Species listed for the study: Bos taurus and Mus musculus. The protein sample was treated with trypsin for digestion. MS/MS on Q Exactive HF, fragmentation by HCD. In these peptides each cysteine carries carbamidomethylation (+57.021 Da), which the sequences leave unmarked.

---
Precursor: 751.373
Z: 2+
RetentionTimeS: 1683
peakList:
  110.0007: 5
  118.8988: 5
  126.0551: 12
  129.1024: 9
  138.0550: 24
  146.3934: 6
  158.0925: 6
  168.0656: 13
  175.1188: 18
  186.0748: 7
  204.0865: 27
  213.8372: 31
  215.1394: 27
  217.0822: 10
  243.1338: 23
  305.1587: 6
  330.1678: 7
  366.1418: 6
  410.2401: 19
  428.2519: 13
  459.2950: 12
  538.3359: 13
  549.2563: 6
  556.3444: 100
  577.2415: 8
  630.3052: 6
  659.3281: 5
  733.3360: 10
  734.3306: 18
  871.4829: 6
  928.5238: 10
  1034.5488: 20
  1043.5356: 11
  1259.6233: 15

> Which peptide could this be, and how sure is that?
LESEDGDSIPPSKK
Chance of being right: 99%
Runners-up: none in contention

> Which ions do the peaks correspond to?
129.1024: y1-H2O, 215.1394: a2, 217.0822: internal ES, 243.1338: b2, 330.1678: b3, 410.2401: internal PPSK, 459.2950: y4, 538.3359: y5-H2O, 556.3444: y5, 630.3052: y12²⁺, 871.4829: y8, 928.5238: y9, 1043.5356: y10, 1259.6233: y12

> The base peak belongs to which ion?
m/z 556.3444 is assigned as y5, that is, the last 5 residues (PPSKK), charge 1+.

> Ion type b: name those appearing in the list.
b2 and b3.

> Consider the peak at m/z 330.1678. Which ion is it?
The m/z 330.1678 peak is b3, meaning the first 3 residues (LES), charge 1+.

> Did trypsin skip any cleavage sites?
1: after K13.